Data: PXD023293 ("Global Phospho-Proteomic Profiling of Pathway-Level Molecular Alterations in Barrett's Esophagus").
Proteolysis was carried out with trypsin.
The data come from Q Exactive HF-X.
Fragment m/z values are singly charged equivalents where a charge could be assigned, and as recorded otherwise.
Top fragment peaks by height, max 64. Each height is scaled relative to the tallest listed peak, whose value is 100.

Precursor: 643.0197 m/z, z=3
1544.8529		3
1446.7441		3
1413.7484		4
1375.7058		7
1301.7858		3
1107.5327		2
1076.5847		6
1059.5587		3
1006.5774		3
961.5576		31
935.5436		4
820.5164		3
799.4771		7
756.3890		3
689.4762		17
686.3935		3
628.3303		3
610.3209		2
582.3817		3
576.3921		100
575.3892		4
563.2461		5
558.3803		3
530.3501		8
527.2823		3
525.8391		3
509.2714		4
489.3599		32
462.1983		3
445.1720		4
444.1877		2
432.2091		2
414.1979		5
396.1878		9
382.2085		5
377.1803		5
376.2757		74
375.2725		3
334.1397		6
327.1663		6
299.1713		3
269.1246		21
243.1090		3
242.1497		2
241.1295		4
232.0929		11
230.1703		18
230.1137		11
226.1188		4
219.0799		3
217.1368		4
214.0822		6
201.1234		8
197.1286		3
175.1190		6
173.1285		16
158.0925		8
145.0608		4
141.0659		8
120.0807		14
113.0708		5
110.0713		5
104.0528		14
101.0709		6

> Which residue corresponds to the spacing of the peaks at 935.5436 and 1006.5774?
The spacing comes out at 71.0338. That corresponds to alanine (A), residue mass 71.0371.

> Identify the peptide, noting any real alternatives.
SGSLSLTQFADMISLK[TMT6plex]
Est. probability: 0.99

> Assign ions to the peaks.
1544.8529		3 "none"
1446.7441		3 "none"
1413.7484		4 "none"
1375.7058		7 "none"
1301.7858		3 "none"
1107.5327		2 "b11"
1076.5847		6 "none"
1059.5587		3 "none"
1006.5774		3 "y7"
961.5576		31 "none"
935.5436		4 "y6"
820.5164		3 "y5"
799.4771		7 "none"
756.3890		3 "b8-H2O"
689.4762		17 "y4"
686.3935		3 "none"
628.3303		3 "b7-H2O"
610.3209		2 "none"
582.3817		3 "none"
576.3921		100 "y3"
575.3892		4 "none"
563.2461		5 "none"
558.3803		3 "y3-H2O"
530.3501		8 "none"
527.2823		3 "b6-H2O"
525.8391		3 "none"
509.2714		4 "none"
489.3599		32 "y2"
462.1983		3 "internal QFAD"
445.1720		4 "none"
444.1877		2 "none"
432.2091		2 "b5"
414.1979		5 "b5-H2O"
396.1878		9 "none"
382.2085		5 "none"
377.1803		5 "internal TQF"
376.2757		74 "y1"
375.2725		3 "none"
334.1397		6 "internal FAD"
327.1663		6 "b4-H2O"
299.1713		3 "none"
269.1246		21 "none"
243.1090		3 "none"
242.1497		2 "none"
241.1295		4 "none"
232.0929		11 "b3"
230.1703		18 "intact tag"
230.1137		11 "internal TQ"
226.1188		4 "none"
219.0799		3 "none"
217.1368		4 "none"
214.0822		6 "b3-H2O"
201.1234		8 "internal SL"
197.1286		3 "none"
175.1190		6 "none"
173.1285		16 "internal SL-CO"
158.0925		8 "none"
145.0608		4 "b2"
141.0659		8 "none"
120.0807		14 "F immonium"
113.0708		5 "none"
110.0713		5 "none"
104.0528		14 "M immonium"
101.0709		6 "Q immonium"

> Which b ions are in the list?
b2, b3, b5 and b11.

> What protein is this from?
Desmoplakin (DSP, P15924), residues 2549 to 2564.